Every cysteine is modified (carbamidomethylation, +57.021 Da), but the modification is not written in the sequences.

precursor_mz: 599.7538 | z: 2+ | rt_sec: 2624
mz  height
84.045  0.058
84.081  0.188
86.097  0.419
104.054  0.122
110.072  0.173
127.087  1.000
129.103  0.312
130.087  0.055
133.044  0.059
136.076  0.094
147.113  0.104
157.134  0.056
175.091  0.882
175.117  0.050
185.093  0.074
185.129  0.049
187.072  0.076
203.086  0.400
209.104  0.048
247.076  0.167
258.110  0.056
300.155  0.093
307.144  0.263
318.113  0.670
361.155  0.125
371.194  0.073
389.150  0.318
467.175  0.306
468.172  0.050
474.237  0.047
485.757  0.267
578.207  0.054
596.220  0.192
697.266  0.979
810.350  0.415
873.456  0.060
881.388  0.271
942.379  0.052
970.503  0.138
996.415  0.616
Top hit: AMDAITECCK (confidence 99%)
Modified residues: only the fixed ones
Molecular formula: C46H79N13O18S3
Calculated mass: 1197.4828 Da
Neutral mass: 1197.493 Da
Peak assignments:
697.266,y5
175.091,a2
318.113,b3
996.415,y8
86.097,Imm-L/I
810.350,y6
203.086,b2
389.150,b4
129.103,y1-H2O
467.175,y3
881.388,y7
307.144,y2
596.220,y4
84.081,Imm-K-NH3
247.076,MD internal
361.155,a4
104.054,Imm-M
147.113,y1
300.155,DAI internal
187.072,DA internal
133.044,Imm-C(cam)
84.045,Imm-E-H2O
157.134,AI-CO internal
130.087,y1-NH3
578.207,y4-H2O
185.129,AI internal

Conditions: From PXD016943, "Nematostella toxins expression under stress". Sample: Nematostella vectensis. Experimental condition: material: whole polyps (3 females pooled); strain: North Carolina population; treatment: control (20 °C, normal conditions). The proteins had been digested by trypsin. Instrument = Q Exactive; fragmentation = HCD.